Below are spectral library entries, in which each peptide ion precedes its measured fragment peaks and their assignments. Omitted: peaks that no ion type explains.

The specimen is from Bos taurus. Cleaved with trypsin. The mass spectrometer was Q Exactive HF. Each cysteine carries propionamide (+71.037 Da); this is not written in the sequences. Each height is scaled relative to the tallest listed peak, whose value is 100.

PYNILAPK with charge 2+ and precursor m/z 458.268
70.066[100] imm. P
84.081[7] imm. K-NH3
86.097[8] imm. L/I
87.055[1] imm. N
101.108[2] imm. K
129.102[8] y1-H2O+
130.086[2] y1-NH3+
136.076[7] imm. Y
147.113[8] y1+
169.098[1] internal AP
200.140[3] internal NI-CO
226.155[9] y2-H2O+
227.138[1] y2-NH3+
228.134[5] internal NI
233.128[37] a2+
244.166[36] y2+
261.123[10] b2+
278.114[4] internal YN
315.203[12] y3+
341.219[6] internal NIL
375.167[13] b3+
391.197[3] internal YNI
412.255[4] internal NILA
428.286[5] y4+
449.753[1] parent-NH3++
460.256[4] a4+
488.251[7] b4+
541.372[4] y5+
573.338[1] a5+
601.341[1] b5+
638.383[1] y6-NH3+
655.415[14] y6+
672.373[1] b6+
818.476[10] y7+
Reliability: 99%

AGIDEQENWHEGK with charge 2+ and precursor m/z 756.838
110.072[31] imm. H
129.066[17] b2+
129.103[39] y1-H2O+
147.113[15] y1+
204.134[75] y2+
214.155[19] a3+
217.082[18] internal DE-CO
229.117[23] internal ID
242.149[35] b3+
245.077[37] internal DE
267.109[28] internal HE
286.139[24] internal GID
315.167[47] y3-H2O+
333.177[66] y3+
357.177[53] b4+
373.135[36] internal DEQ
470.234[100] y4+
569.747[26] y9-H2O++
596.258[17] b6-H2O+
627.752[18] y10-NH3++
636.268[44] y10++
656.317[38] y5+
692.806[30] y11++
747.834[19] parent-H2O++
748.328[26] parent-NH3++
770.361[73] y6+
881.392[27] y7-H2O+
899.397[89] y7+
1010.432[53] y8-NH3+
1027.454[63] y8+
1138.493[19] y9-H2O+
1156.502[44] y9+
1180.487[28] b10+
1253.517[21] y10-H2O+
1271.512[86] y10+
Reliability: 99%